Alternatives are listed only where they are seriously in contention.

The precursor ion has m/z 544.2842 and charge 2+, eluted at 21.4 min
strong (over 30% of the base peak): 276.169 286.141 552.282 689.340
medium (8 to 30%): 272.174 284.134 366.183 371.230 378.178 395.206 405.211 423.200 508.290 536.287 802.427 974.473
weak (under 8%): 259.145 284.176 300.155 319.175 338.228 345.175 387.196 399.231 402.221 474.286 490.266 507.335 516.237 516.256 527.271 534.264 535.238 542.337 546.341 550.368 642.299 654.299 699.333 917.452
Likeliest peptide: IGDLHFETR
Confidence in the match: 0.99
Mods: none
Precursor error: +7.4 ppm
Bonds covered: 7 of 8
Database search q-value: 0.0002
Ions assigned: y2-NH3+ = 259.145, y2+ = 276.169, b3+ = 286.141, y5++ = 345.175, internal-DLH = 366.183, a4+ = 371.230, b4+ = 399.231, y3+ = 405.211, internal-GDLH = 423.200, a5+ = 508.290, b5+ = 536.287, y4+ = 552.282, y5+ = 689.340, y6+ = 802.427, y7+ = 917.452, y8+ = 974.473

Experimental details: Organism(s): Hordeum vulgare. Sample conditions: strain: Morex. Digestion was done with trypsin. Data acquired on maXis.